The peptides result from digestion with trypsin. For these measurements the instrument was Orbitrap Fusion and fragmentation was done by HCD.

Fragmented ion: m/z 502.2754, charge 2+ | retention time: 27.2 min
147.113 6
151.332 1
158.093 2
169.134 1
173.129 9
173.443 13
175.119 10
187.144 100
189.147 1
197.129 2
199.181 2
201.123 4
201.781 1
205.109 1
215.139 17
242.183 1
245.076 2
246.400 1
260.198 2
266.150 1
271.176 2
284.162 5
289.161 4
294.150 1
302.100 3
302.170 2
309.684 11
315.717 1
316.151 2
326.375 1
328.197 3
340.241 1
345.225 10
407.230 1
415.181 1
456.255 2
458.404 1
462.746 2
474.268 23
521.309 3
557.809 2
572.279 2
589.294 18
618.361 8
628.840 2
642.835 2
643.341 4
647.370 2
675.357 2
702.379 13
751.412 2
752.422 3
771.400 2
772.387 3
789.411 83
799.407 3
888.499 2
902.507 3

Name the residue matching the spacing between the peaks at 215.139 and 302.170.
The distance between the peaks is 87.031, which fits the residue mass of serine (S), 87.032.

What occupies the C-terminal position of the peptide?
Arginine (R)

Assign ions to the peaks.
y(1) +R (175.119); y(3) +GL (345.225); y(4) +E (474.268); y(5) +D (589.294); y(6) +L (702.379); y(7) +S (789.411); b(2) +TL (215.139); b(3) +S (302.170); y(1)-NH3 (158.093); y(2)-NH3 (271.176); y(3)-NH3 (328.197); y(4)-H2O (456.255); y(7)-H2O (771.400); y(7)-NH3 (772.387); b(2)-H2O (197.129); b(3)-H2O (284.162); a(2) (187.144); internal LS-CO (173.129); internal LS (201.123); internal DE (245.076); internal DEG (302.100); internal SLD (316.151); internal LDEG (415.181)

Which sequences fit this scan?
1) TLSLDEGLR (0.99)

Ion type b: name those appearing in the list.
b2 and b3.

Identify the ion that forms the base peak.
m/z 187.144 is due to a(2), that is, the first 2 residues (TL), charge 1+, minus CO.